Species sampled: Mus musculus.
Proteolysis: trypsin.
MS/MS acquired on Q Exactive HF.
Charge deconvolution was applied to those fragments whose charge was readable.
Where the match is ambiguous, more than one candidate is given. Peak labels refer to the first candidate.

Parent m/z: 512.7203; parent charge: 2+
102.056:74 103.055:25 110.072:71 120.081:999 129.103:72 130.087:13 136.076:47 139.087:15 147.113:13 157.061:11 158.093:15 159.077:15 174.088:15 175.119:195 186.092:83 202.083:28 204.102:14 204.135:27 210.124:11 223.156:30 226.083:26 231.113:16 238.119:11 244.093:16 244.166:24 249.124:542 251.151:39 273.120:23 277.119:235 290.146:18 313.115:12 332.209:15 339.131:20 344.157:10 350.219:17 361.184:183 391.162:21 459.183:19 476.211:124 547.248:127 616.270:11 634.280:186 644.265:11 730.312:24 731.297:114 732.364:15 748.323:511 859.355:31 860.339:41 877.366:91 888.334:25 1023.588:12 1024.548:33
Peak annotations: [(175.119, "y1 +R"), (290.146, "y2 +D"), (361.184, "y3 +A"), (476.211, "y4 +D"), (547.248, "y5 +A"), (634.280, "y6 +S"), (748.323, "y7 +N"), (877.366, "y8 +E"), (277.119, "b2 +FE"), (391.162, "b3 +N"), (158.093, "y1-17"), (273.120, "y2-17"), (344.157, "y3-17"), (459.183, "y4-17"), (616.270, "y6-18"), (730.312, "y7-18"), (731.297, "y7-17"), (859.355, "y8-18"), (860.339, "y8-17"), (249.124, "a2"), (159.077, "int. SA"), (174.088, "int. NS-28"), (202.083, "int. NS"), (226.083, "int. EN-18"), (244.093, "int. EN"), (102.056, "immonium E"), (120.081, "immonium F")]
First choice: FENSADADR (confident)
PTMs: none
Molecular formula: C41H61N13O18
Monoisotopic mass: 1023.4258 Da
Matched intensity: 84%
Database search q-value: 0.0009
Precursor neutral mass: 1023.426 Da
Termini: one end was not made by the enzyme
Order not shown by the fragments: none